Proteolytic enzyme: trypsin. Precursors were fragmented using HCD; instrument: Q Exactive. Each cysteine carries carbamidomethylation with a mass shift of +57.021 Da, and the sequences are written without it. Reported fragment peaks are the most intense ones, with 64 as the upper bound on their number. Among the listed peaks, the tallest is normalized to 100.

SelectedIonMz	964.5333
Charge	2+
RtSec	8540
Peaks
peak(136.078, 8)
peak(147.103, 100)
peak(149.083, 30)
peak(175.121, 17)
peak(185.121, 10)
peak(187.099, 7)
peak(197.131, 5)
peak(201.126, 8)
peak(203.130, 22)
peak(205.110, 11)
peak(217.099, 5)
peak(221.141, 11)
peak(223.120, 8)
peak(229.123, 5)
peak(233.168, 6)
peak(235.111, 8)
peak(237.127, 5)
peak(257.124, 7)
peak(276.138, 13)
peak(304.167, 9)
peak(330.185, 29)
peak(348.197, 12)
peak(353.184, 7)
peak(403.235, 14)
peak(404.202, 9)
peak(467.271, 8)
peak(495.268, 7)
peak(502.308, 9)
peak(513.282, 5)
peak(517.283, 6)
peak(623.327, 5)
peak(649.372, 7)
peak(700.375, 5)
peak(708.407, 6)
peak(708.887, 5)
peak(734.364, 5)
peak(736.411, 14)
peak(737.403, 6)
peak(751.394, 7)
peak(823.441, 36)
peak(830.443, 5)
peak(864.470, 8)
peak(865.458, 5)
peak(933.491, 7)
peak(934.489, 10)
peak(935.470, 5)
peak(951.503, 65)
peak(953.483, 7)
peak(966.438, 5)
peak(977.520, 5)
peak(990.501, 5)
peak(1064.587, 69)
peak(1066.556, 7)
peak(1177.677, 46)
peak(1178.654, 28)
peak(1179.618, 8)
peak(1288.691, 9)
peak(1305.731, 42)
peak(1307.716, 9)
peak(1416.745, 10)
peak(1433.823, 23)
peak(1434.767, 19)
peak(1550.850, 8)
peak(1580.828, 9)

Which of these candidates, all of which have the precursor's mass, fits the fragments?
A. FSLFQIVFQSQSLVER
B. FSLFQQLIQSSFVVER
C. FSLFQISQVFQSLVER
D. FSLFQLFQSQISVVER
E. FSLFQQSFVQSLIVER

Answer: B (FSLFQQLIQSSFVVER).

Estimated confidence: 99%
Interpreted peaks: 175.121 y_1; 304.167 y_2; 403.235 y_3; 502.308 y_4; 649.372 y_5; 736.411 y_6; 823.441 y_7; 951.503 y_8; 1064.587 y_9; 1177.677 y_10; 1305.731 y_11; 235.111 b_2; 348.197 b_3; 495.268 b_4; 623.327 b_5; 751.394 b_6; 864.470 b_7; 933.491 y_8-H2O; 934.489 y_8-NH3; 1288.691 y_11-NH3; 708.887 y_12-NH3 2+; 217.099 b_2-H2O; 330.185 b_3-H2O; 734.364 b_6-NH3; 467.271 a_4; 201.126 SL internal; 229.123 VE internal; 276.138 FQ internal; 404.202 FQQ internal; 517.283 LFQQ internal